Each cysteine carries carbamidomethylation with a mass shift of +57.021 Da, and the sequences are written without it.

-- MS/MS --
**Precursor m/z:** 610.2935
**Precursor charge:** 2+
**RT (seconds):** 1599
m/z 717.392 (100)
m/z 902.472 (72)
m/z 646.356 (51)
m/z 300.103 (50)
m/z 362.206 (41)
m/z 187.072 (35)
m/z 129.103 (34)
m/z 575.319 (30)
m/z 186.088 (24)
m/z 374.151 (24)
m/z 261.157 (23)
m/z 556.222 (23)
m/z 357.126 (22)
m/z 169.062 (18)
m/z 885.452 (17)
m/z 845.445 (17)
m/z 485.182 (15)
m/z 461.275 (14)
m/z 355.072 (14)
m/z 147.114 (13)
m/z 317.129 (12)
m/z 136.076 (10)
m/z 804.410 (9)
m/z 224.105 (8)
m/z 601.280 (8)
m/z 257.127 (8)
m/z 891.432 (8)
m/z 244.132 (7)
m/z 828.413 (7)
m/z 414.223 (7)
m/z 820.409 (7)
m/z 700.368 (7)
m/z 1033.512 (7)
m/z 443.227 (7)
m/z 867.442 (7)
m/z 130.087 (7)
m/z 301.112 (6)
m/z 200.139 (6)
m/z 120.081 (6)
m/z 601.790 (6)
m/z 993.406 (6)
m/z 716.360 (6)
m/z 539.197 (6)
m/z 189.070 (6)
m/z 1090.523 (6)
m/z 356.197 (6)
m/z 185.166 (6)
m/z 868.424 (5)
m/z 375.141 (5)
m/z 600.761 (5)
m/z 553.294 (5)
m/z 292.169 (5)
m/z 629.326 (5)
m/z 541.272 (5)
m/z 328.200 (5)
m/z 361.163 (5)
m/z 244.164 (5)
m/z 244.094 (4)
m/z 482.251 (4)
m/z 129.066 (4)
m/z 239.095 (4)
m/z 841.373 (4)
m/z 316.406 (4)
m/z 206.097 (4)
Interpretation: EGMGQAANVTNK
Certainty: 99%
Alternative assignments: none
Chemical formula: C48H82N16O19S
Intensity explained: 78%
Observed mass: 1218.572 Da
Fragment assignments:
* 129.10 = y1-H2O
* 130.09 = y1-NH3
* 147.11 = y1
* 169.06 = b2-H2O
* 186.09 = internal GQ
* 187.07 = b2
* 189.07 = internal GM
* 244.13 = y2-NH3
* 257.13 = internal GQA
* 261.16 = y2
* 300.10 = b3-H2O
* 317.13 = internal MGQ
* 356.20 = internal AANV
* 357.13 = b4-H2O
* 362.21 = y3
* 374.15 = internal GMGQ
* 414.22 = y8-H2O 2+
* 443.23 = y9-NH3 2+
* 461.28 = y4
* 485.18 = b5-H2O
* 556.22 = b6-H2O
* 575.32 = y5
* 601.28 = p-H2O 2+
* 629.33 = y6-NH3
* 646.36 = y6
* 700.37 = y7-NH3
* 717.39 = y7
* 845.45 = y8
* 885.45 = y9-NH3
* 902.47 = y9
* 1033.51 = y10

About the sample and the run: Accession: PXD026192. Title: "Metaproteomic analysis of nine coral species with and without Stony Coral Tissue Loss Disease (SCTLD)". Enzymatic digestion was performed using trypsin. Instrument for these spectra: Orbitrap Fusion Lumos.